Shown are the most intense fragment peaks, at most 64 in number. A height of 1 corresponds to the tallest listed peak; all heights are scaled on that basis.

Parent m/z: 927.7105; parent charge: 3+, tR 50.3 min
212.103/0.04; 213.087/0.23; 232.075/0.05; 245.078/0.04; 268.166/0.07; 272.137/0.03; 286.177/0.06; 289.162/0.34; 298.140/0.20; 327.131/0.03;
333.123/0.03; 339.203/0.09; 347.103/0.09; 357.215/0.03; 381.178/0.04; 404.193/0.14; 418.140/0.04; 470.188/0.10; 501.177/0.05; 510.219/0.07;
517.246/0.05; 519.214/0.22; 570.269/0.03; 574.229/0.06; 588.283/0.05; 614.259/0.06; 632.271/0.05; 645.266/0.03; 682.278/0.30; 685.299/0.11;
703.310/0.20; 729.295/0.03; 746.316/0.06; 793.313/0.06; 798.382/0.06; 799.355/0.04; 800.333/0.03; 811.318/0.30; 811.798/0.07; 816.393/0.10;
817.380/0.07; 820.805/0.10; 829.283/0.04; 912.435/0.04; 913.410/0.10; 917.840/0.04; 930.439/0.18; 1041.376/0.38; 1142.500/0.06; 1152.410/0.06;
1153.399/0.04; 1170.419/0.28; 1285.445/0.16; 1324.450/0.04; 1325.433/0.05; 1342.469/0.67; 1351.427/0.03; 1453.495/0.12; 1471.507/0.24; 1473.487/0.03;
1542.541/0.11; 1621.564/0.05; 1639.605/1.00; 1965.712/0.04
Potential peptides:
* AITAC(cam)ADLNPDPAEGDEDDEYDDNR, probability 99%
Elemental formula: C111H165N31O51S | Bond coverage: 19 of 24 | Protein match: Benzoylformate decarboxylase (SMACR_03129, A0A8S8ZZ54) | Neutral mass: 2780.110 Da | Residues whose order the peaks leave open: A1-T3, P10-D11, N24-R25
Matched peaks: internal NP (212.103); internal PD (213.087); internal AC(cam) (232.075); internal DE (245.078); b3-H2O (268.166); y2-NH3 (272.137); b3 (286.177); y2 (289.162); internal PAE (298.140); internal NPD (327.131); internal TAC(cam) (333.123); b4-H2O (339.203); internal C(cam)AD (347.103); b4 (357.215); internal PDPA (381.178); y3 (404.193); internal AC(cam)AD (418.140); internal PAEGD (470.188); internal PDPAE (510.219); b5 (517.246); y4 (519.214); b6-H2O (570.269); b6 (588.283); y5 (682.278); b7-H2O (685.299); b7 (703.310); y6-H2O (793.313); b8-H2O (798.382); y6 (811.318); y14-NH3++ (811.798); b8 (816.393); b9-H2O (912.435); b9-NH3 (913.410); y16-NH3++ (917.840); b9 (930.439); y8 (1041.376); b11 (1142.500); y9-H2O (1152.410); y9-NH3 (1153.399); y9 (1170.419); y10 (1285.445); y11-H2O (1324.450); y11-NH3 (1325.433); y11 (1342.469); y12-H2O (1453.495); y12 (1471.507); y13 (1542.541); y14 (1639.605); y17 (1965.712)

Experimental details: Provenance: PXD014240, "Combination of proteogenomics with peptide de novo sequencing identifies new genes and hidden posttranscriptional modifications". Sample origin: Sordaria macrospora. Sample conditions: strain: R19027 (wild type); genotype: wild type; genome: PRJNA391581; material: mycelium; time: 7 days; medium: BMM liquid medium; method: trypsin digestion, pH 8. Proteins were proteolysed with trypsin.